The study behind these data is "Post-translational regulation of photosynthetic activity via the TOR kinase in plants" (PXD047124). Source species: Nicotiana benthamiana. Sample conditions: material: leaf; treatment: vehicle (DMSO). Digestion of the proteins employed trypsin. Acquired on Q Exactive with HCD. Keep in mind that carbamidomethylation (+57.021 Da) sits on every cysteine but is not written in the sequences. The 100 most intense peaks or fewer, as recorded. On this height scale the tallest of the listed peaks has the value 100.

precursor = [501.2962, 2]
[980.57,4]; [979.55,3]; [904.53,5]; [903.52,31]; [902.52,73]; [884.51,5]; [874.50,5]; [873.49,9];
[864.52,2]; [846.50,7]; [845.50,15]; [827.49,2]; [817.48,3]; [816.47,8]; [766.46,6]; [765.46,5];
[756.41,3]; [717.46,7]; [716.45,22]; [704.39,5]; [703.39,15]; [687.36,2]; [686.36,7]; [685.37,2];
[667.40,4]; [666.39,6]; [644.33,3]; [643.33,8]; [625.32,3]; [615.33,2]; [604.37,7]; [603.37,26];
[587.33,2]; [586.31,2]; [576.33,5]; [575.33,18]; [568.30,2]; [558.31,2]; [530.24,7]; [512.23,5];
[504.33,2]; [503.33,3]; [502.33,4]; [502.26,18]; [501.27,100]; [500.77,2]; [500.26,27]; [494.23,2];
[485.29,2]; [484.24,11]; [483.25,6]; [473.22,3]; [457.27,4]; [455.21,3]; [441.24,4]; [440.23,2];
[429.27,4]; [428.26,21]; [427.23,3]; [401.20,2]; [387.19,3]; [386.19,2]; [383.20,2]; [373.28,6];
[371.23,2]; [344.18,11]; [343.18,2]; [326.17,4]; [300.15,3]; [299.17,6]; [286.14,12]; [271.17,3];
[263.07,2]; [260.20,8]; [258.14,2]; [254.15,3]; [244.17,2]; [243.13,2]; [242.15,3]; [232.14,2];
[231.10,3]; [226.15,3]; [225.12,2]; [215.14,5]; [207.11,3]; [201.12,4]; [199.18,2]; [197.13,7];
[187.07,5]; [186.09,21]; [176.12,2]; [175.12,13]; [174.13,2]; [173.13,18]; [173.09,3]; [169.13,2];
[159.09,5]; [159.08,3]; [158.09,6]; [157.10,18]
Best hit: VGEITEIIK (0.99)
Molecular formula: C45H80N10O15
Intensity explained: 35%
Bonds covered: 6 of 8
Neutral mass: 1000.578 Da
Peak labels:
157.10  b2
258.14  a3
260.20  y2
286.14  b3
300.15  int GEI
326.17  int EIT-H2O
344.18  int EIT
373.28  y3
401.20  int GEIT
457.27  int ITEI
473.22  int EITE
603.37  y5
604.37  y5 13C
716.45  y6
717.46  y6 13C
827.49  y7-H2O
845.50  y7
846.50  y7 13C
884.51  y8-H2O
902.52  y8
903.52  y8 13C
904.53  y8 13C2